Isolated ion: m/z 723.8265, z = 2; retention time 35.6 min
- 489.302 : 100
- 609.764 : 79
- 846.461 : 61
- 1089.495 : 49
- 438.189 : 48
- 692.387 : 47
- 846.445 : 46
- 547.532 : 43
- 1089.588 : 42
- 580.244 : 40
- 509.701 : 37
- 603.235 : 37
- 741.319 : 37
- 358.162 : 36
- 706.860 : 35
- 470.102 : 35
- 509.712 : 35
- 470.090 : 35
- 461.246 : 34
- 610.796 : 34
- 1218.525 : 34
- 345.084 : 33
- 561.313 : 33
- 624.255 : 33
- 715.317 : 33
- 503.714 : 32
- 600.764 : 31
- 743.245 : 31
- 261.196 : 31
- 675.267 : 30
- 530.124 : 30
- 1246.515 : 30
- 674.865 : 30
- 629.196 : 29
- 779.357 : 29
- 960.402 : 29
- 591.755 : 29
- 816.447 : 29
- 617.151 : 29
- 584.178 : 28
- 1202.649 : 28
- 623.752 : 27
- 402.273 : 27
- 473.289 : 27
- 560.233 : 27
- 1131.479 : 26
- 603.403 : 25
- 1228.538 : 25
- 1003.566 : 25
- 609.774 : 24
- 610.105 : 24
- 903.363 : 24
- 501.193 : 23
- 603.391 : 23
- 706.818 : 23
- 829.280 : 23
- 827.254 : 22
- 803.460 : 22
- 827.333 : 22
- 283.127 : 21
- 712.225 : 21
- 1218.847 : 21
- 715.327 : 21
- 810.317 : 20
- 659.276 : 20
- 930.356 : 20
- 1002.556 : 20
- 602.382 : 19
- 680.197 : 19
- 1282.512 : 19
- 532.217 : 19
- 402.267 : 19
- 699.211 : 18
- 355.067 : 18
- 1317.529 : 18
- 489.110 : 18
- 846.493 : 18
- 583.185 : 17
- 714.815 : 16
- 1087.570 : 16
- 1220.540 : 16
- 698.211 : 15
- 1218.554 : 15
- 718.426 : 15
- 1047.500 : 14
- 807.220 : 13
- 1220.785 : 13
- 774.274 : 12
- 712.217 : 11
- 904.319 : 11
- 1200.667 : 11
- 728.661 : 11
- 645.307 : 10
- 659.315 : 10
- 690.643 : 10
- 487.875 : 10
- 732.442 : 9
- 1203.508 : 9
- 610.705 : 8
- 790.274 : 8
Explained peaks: y4 (402.273); y5 (489.302); y6 (602.382); y8 (846.461); y9 (1089.495); y10 (1218.525); y10²⁺ (609.764); y11²⁺ (659.315); b3 (358.162); y10-H2O²⁺ (600.764); b4-H2O (583.185); b5-H2O (698.211); b6-H2O (827.254); b11-H2O (1282.512); precursor-H2O²⁺ (714.815); precursor-NH3²⁺ (715.317); internal-EY(ph)DE (617.151)
Proposed sequence: EVEY(ph)DELSAALK (almost certain)
Mods: phosphorylation on Y4; Elemental formula: C60H96N13O26P; Intensity explained: 23%; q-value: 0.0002; Source protein: Cytoplasmic dynein 2 heavy chain 1 (DYNC2H1, Q8NCM8); Position in protein: 1933-1944; Measured neutral mass: 1445.638 Da

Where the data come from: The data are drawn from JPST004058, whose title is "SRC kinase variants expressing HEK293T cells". Origin (species): Homo sapiens. Recorded for this sample: strain: HEK293T; material: cell lysate; extract: TiO2 phosphopeptide enrichment. Enzyme used for proteolysis: trypsin.